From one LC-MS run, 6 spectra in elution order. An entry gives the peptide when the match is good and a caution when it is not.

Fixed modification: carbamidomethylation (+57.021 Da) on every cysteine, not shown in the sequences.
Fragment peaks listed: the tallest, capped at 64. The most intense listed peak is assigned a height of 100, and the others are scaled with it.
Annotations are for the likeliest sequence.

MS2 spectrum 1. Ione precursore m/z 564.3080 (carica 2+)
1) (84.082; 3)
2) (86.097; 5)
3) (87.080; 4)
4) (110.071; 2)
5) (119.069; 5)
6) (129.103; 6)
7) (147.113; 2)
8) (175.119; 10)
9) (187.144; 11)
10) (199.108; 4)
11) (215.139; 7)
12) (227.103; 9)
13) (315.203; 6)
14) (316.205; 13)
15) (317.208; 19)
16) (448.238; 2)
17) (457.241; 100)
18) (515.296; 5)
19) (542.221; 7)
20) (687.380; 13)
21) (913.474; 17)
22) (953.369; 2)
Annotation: 84.082 -> immonium K-NH3, 86.097 -> immonium L/I, 175.119 -> y1+, 187.144 -> a2+, 199.108 -> int(TP), 215.139 -> b2+, 227.103 -> int(PE), 448.238 -> y8-H2O++, 457.241 -> y8++, 515.296 -> y4+, 687.380 -> y6+, 913.474 -> y8+
Shortlist:
- LTPETAPKDR (75%)
- none of these (25%)

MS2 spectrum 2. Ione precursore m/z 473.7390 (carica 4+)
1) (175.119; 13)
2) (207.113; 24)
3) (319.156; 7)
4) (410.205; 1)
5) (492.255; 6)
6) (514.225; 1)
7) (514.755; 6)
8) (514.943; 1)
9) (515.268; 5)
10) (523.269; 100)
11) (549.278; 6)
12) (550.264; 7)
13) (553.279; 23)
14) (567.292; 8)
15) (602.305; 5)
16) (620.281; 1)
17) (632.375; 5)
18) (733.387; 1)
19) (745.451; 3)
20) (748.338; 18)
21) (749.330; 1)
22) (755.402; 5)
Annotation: 175.119 -> y1+, 207.113 -> a2+, 492.255 -> y4+, 514.755 -> y8-NH3++, 514.943 -> y12+++, 523.269 -> y8++, 553.279 -> y13+++, 602.305 -> y14+++, 620.281 -> b5+, 748.338 -> b6+
Shortlist:
- SFDRNQVPNWRPGYR (95%)
Bond coverage: 8 of 14 | Stretches of unproven order: R4-N5, P8-R11, P12-Y14

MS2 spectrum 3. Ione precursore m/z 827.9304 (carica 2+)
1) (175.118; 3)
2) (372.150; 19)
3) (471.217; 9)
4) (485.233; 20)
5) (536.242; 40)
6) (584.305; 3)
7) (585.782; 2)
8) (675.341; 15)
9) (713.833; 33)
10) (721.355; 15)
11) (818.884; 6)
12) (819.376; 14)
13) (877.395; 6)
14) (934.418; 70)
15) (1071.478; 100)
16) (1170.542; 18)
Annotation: 175.118 -> y1+, 584.305 -> b7+, 721.355 -> b8+
Shortlist:
- VAPGTTGHFVADDVLR (55%)
- none of these (45%)

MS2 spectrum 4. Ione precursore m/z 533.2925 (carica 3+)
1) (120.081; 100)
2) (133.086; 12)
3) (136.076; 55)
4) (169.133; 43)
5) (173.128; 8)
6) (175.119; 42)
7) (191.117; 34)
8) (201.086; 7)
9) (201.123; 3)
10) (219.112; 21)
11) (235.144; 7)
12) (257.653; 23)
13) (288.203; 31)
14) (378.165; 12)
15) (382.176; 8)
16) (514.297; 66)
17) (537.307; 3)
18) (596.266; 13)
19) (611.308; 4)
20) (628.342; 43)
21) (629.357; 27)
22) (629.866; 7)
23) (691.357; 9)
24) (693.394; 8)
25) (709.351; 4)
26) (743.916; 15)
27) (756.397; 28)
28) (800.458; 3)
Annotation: no assignments
Shortlist: unknown

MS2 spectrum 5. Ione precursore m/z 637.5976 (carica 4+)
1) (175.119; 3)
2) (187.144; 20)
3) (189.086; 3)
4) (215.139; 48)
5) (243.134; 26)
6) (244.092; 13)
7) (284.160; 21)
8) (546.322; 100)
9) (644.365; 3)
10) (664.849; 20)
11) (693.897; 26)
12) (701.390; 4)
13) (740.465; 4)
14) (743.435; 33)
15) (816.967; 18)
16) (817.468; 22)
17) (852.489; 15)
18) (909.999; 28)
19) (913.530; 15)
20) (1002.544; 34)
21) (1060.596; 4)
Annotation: 189.086 -> b2+, 244.092 -> int(GAD), 284.160 -> b3-H2O+, 644.365 -> y11++, 693.897 -> y12++, 743.435 -> y13++, 816.967 -> y14++, 817.468 -> y14++ isotope, 852.489 -> y15++, 909.999 -> y16++, 1002.544 -> y19++
Shortlist:
- STLELGGADAFVVLRDAELDKTVK (90%)
Bond coverage: 8 of 23 | Stretches of unproven order: S1-T2, L3-L5, G6-A8, L14-K24

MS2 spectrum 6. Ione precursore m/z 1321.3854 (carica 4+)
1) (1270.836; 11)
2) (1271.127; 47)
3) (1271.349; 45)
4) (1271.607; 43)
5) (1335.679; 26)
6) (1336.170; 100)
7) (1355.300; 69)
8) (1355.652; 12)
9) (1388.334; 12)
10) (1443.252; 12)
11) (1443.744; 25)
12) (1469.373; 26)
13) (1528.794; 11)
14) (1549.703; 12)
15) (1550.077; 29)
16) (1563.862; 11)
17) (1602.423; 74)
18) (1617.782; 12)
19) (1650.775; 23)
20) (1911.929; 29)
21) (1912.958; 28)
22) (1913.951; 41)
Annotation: no assignments
Shortlist: unidentified

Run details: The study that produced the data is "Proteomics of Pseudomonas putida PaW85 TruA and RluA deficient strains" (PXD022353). Sample from Pseudomonas putida KT2440. Conditions of this sample: strain: PaW85 (KT2440 isogenic); material: whole cells; genotype: wild type; medium: M9 glucose + casamino acids; time: mid-log phase. The protein sample was treated with trypsin for digestion. Acquisition was done on LTQ Orbitrap XL.